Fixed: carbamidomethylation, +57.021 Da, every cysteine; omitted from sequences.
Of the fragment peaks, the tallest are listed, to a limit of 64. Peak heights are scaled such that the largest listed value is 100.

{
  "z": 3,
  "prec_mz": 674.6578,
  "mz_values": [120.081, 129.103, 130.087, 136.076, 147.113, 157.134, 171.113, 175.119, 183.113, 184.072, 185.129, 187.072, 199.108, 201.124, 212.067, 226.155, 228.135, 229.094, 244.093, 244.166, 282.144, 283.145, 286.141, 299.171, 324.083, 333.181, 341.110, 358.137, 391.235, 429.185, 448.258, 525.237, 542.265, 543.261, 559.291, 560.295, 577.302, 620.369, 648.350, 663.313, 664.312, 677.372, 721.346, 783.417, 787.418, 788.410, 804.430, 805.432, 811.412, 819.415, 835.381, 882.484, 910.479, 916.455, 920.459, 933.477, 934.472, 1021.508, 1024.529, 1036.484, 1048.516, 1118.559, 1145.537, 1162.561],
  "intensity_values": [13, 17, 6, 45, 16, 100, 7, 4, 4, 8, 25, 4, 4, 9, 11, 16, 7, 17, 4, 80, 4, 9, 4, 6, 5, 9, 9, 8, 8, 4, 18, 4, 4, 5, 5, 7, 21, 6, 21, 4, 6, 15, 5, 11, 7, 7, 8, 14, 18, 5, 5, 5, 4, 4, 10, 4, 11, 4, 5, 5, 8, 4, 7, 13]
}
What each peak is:
136.08,imm Y
577.30,b5
648.35,b6
811.41,b7
129.10,y1-H2O
147.11,y1
783.42,a7
333.18,y3
130.09,y1-NH3
1024.53,b9
835.38,y8
559.29,b5-H2O
882.48,a8
721.35,y7
910.48,b8
244.09,int(ADG)
Putative peptide: RSLGYAYVNYNTTADGEK, probability 99%
PTMs: none
Molecular formula: C88H132N24O31
Calculated mass: 2020.9490 Da
Matched intensity: 26%
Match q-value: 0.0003
Source protein: Polyadenylate-binding protein, cytoplasmic and nuclear (pabp-1, Q7S6N6)
Taxon: Neurospora crassa
Measured neutral mass: 2020.952 Da
Order taken from the database: R1-Y5, T12-D15, G16-E17

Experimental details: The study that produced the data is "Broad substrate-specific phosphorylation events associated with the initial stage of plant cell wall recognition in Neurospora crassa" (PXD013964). Sample organism: Neurospora crassa. Experimental condition: strain: FGSC 2489; genotype: wild type; medium: Vogel's salts, pre-grown on 2% sucrose; treatment: D-xylose; dose: 2 mM; time: 2 minute. Enzyme used for proteolysis: trypsin. What were the spectra measured on? Q Exactive.